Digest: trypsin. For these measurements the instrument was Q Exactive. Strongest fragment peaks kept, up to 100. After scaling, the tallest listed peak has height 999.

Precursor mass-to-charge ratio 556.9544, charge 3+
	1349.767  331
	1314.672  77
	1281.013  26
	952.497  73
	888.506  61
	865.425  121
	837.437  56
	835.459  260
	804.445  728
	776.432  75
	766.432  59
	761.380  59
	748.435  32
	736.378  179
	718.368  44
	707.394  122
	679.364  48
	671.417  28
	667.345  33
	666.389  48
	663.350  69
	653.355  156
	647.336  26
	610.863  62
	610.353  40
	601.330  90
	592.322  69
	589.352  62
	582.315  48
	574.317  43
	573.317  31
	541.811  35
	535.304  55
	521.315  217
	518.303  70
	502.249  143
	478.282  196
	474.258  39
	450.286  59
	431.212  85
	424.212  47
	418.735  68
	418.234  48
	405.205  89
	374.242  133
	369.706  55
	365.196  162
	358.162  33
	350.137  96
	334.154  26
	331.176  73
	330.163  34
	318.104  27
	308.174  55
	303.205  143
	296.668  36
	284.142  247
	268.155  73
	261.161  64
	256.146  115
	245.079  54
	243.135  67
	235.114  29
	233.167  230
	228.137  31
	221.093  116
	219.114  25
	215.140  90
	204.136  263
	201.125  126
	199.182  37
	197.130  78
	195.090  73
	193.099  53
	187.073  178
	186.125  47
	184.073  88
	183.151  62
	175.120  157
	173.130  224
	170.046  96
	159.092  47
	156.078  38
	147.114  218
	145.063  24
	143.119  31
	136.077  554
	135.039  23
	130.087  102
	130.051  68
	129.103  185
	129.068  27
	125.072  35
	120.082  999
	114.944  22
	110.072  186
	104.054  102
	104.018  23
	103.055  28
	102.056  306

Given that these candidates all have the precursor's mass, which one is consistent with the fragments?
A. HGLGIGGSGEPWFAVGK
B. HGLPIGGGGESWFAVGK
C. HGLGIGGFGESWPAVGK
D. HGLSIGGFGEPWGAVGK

A. Matched b and y ions by option: 19 for A, 10 for B, 12 for C and 6 for D.

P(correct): 0.99
Peak annotations: 120.082 is imm F, 804.445 is y7, 102.056 is imm E, 204.136 is y2, 284.142 is int(PW), 147.114 is y1, 521.315 is y5, 478.282 is b5, 110.072 is imm H, 129.103 is y1-H2O, 736.378 is b9, 187.073 is int(GE), 365.196 is b4, 303.205 is y3, 502.249 is int(PWFA), 374.242 is y4, 707.394 is y6, 865.425 is b10, 256.146 is int(PW-CO), 130.087 is y1-NH3, 431.212 is int(PWF), 195.090 is b2, 331.176 is b8-H2O^2, 268.155 is b6^2, 592.322 is b7, 261.161 is y5^2, 450.286 is a5, 308.174 is b3, 535.304 is b6, 679.364 is b8, 424.212 is b10-H2O^2, 186.125 is y2-H2O, 159.092 is imm W, 718.368 is b9-H2O, 574.317 is b7-H2O, 296.668 is b7^2, 228.137 is int(GLG), 219.114 is int(FA), 145.063 is int(GS)